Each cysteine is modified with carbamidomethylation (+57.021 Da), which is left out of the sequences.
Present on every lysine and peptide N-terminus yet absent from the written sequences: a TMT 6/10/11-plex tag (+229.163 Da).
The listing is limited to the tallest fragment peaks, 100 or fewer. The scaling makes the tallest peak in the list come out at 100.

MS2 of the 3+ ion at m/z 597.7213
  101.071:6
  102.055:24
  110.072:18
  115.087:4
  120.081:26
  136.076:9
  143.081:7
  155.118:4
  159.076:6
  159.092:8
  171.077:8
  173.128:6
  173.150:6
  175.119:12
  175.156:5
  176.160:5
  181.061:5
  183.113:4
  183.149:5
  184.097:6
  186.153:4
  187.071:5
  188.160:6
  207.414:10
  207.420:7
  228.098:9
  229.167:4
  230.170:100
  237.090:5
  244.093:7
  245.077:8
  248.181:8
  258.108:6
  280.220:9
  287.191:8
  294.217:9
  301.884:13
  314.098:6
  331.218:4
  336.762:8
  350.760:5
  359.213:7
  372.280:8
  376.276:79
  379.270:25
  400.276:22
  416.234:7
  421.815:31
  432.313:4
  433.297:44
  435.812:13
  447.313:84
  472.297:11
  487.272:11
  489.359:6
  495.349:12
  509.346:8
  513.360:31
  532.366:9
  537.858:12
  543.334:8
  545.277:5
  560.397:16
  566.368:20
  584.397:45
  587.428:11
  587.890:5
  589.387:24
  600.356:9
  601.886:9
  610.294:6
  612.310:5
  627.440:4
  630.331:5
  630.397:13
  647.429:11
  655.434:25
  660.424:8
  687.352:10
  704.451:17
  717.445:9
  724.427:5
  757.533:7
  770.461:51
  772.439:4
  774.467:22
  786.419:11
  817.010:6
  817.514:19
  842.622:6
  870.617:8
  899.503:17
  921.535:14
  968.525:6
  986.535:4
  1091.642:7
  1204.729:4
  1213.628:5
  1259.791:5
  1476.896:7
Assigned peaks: 230.170: intact tag, 376.276: y1+, 433.297: y2+, 120.081: imm F, 379.270: b3++, 589.387: y4+, 774.467: y7+, 566.368: b7++, 921.535: y8+, 630.397: b9++, 435.812: b4++, 537.858: b6++, 587.428: b1+, 294.217: b1++, 717.445: y6+, 601.886: b8++, 532.366: y3+, 509.346: b5++, 870.617: b4+, 660.424: y5+, 757.533: b3+, 1091.642: y10+, 842.622: a4+, 350.760: b2++, 1259.791: b9+, 1204.729: y11+
Rank 1: KIGLFGGAGVGK, 0.99
Formula: C75[13C]12H146N17[15N]3O19
Theoretical neutral mass: 1790.1387 Da
Error: +1.9 ppm
Matched intensity: 38%
Bonds covered: 11 of 11
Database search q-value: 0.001
From protein: ATP synthase F(1) complex catalytic subunit beta, mitochondrial (Atp5f1b, P56480)
Residues: 201-212
Neutral mass: 1790.142 Da
Cleavage: one end was not made by the enzyme

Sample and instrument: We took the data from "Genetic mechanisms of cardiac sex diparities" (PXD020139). The origin of the sample is Mus musculus. Experimental condition: material: heart; mixed conditions: sexes and strains or genotypes in one TMT set; fraction: 3. Protein digestion was performed with trypsin. Which instrument and fragmentation? Q Exactive HF and HCD.